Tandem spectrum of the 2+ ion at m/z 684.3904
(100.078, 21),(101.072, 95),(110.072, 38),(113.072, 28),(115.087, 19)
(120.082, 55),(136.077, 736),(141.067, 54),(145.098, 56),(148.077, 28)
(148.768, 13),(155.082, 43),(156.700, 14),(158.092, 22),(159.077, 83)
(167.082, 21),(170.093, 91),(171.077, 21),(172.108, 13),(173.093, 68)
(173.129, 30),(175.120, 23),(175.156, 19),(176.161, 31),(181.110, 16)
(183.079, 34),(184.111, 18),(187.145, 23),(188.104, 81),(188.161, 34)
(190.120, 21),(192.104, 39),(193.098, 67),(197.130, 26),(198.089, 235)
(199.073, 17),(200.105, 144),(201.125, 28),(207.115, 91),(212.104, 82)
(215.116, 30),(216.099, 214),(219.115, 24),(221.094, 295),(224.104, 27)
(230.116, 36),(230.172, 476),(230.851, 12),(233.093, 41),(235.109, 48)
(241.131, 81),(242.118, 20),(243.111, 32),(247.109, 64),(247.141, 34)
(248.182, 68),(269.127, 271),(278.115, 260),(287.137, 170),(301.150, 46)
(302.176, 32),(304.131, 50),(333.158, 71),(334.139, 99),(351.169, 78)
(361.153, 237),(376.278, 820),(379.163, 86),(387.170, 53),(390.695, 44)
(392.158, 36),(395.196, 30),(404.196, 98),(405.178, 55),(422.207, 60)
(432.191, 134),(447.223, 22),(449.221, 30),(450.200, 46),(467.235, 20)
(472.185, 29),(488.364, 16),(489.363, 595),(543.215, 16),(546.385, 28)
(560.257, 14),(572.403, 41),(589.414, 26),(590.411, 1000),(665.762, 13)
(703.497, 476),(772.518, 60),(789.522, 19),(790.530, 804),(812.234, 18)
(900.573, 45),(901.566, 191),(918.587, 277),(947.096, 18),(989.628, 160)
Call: YGGTAQSLTLK[TMT6plex]
Probability: 0.99
Modified residues: a TMT 6/10/11-plex tag on K11
Formula: C58[13C]4H103N14[15N]O19
Precursor error: +0.2 ppm
Matched intensity: 81%
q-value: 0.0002
Organism: Mus musculus
Residues whose order the peaks leave open: Y1-G2
Fragment annotation: 101.072 [imm. Q], 136.077 [imm. Y], 141.067 [int GT-H2O], 145.098 [int TA-CO], 155.082 [int TA-H2O], 159.077 [int GT], 172.108 [int AQ-CO], 173.093 [int TA], 173.129 [int SL-CO], 188.104 [int QS-CO], 193.098 [a2+], 198.089 [int QS-H2O], 200.105 [int AQ], 201.125 [int SL], 212.104 [int GTA-H2O], 216.099 [int QS], 221.094 [b2+], 230.116 [int GTA], 230.172 [tag ion], 269.127 [int AQS-H2O], 278.115 [b3+], 287.137 [int AQS], 302.176 [int SLT], 351.169 [a4+], 361.153 [b4-H2O+], 376.278 [y1+], 379.163 [b4+], 422.207 [a5+], 432.191 [b5-H2O+], 450.200 [b5+], 489.363 [y2+], 572.403 [y3-H2O+], 590.411 [y3+], 703.497 [y4+], 772.518 [y5-H2O+], 790.530 [y5+], 900.573 [y6-H2O+], 901.566 [y6-NH3+], 918.587 [y6+], 989.628 [y7+]

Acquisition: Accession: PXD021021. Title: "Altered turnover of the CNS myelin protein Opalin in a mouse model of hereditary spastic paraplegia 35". The sample material stems from Mus musculus. The sample: material: brain myelin; mixed conditions: wild type and FA2H knockout at 6, 13 and 17 months. The digesting enzyme was trypsin. Measurements were performed with LTQ Orbitrap Velos as the instrument. Charge deconvolution was applied to those fragments whose charge was readable.